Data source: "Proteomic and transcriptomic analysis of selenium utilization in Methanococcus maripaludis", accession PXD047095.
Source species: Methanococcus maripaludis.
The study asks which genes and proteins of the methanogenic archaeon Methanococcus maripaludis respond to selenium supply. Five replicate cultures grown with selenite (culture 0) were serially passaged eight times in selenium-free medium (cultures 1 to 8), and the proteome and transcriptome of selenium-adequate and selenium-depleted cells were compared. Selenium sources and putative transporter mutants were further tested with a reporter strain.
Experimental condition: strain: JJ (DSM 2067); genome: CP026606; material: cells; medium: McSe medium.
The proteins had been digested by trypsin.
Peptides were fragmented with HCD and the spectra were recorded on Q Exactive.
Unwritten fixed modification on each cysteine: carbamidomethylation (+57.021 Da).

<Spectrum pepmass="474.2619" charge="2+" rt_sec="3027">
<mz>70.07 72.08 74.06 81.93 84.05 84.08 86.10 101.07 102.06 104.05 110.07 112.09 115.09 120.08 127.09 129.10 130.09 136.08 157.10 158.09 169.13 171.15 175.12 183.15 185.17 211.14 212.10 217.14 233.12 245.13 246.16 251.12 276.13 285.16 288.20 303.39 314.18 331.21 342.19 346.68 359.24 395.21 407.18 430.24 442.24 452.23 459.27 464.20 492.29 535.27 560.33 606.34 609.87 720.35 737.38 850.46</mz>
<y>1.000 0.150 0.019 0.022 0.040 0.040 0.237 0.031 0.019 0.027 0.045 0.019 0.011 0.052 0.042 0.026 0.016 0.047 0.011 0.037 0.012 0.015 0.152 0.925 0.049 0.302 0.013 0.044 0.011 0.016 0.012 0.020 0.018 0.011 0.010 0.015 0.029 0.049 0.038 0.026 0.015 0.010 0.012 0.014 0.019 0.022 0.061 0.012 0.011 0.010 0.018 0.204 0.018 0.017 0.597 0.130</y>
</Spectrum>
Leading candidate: PIMFQGVR, confident, 99%
Modified residues: none; Molecular formula: C43H70N12O10S; Precursor error: +3.6 ppm; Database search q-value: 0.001; Protein match: F420-dependent formate dehydrogenase 1 subunit beta (fdhB1, Q6LXQ2); Protein positions: 320-327; Species: Methanococcus maripaludis; Order not fixed by the main ion series: G6-V7
Annotation: 175.12 (y1) | 331.21 (y3) | 459.27 (y4) | 606.34 (y5) | 737.38 (y6) | 850.46 (y7) | 211.14 (b2) | 342.19 (b3) | 158.09 (y1-NH3) | 442.24 (y4-NH3) | 720.35 (y6-NH3) | 183.15 (a2) | 129.10 (int(GV-CO)) | 157.10 (int(GV)) | 217.14 (int(IM-CO)) | 245.13 (int(IM)) | 276.13 (int(FQ)) | 285.16 (int(QGV)) | 407.18 (int(MFQ)) | 464.20 (int(MFQG)) | 70.07 (imm(P)) | 72.08 (imm(V)) | 84.05 (imm(Q-NH3)) | 86.10 (imm(L/I)) | 101.07 (imm(Q)) | 104.05 (imm(M)) | 112.09 (imm(R-NH3)) | 120.08 (imm(F))